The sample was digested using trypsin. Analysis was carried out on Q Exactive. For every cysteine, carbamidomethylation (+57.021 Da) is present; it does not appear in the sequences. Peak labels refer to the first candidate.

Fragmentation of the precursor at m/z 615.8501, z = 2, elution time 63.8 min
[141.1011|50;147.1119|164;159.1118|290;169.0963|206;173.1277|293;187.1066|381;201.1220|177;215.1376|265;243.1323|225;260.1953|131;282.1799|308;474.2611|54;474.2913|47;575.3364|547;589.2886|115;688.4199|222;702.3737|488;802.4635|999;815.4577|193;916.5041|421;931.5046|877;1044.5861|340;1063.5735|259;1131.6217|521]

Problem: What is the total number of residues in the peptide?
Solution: Residue count: 11.

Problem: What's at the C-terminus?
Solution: K = lysine.

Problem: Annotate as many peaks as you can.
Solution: [(802.4635, "y7+"), (931.5046, "y8+"), (575.3364, "y5+"), (1131.6217, "y10+"), (187.1066, "b2+"), (1044.5861, "y9+"), (282.1799, "b3-H2O+"), (173.1277, "SL-CO internal"), (159.1118, "a2+"), (215.1376, "LT internal"), (243.1323, "LE internal"), (688.4199, "y6+"), (169.0963, "b2-H2O+"), (201.1220, "SL internal"), (147.1119, "y1+"), (260.1953, "y2+"), (474.2913, "y4+")]

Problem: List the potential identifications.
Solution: VSLENLTDVLK [99%]
Likely co-fragmented peptide: APFTILDLEGR/2 at m/z 616.34, with y4+ 474.2611, y5+ 589.2886, y6+ 702.3737, y7+ 815.4577, y8+ 916.5041, y9+ 1063.5735